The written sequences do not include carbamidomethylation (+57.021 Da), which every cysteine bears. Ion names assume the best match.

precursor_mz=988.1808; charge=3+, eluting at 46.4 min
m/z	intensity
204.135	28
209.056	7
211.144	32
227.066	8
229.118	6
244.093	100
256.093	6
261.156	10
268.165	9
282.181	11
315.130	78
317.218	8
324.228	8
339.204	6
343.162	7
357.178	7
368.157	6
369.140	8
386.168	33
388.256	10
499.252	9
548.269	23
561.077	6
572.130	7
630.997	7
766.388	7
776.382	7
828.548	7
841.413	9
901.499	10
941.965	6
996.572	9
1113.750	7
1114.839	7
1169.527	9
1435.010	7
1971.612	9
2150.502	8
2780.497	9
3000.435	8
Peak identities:
m/z 204.14: y2
m/z 317.22: y3
m/z 388.26: y4
m/z 901.50: y9
m/z 766.39: b8
m/z 1169.53: b12
m/z 996.57: y10-H2O
Shortlist:
* AQASTHGIGM[+15.9949]QAPIACAGPLLAAELEALGK, tentative
Likely interfering peptide: DQAAIDQVMIDLDGTENK (2+, m/z 988.47): b2 244.09, y2 261.16, b3 315.13, b4 386.17, b5 499.25, y5 548.27, y7 776.38

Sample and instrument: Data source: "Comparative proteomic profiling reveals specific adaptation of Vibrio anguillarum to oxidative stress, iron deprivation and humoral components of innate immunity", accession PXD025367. Source species: Vibrio anguillarum. Proteins were cut into peptides with trypsin. Fragment spectra were generated by HCD and measured on Q Exactive.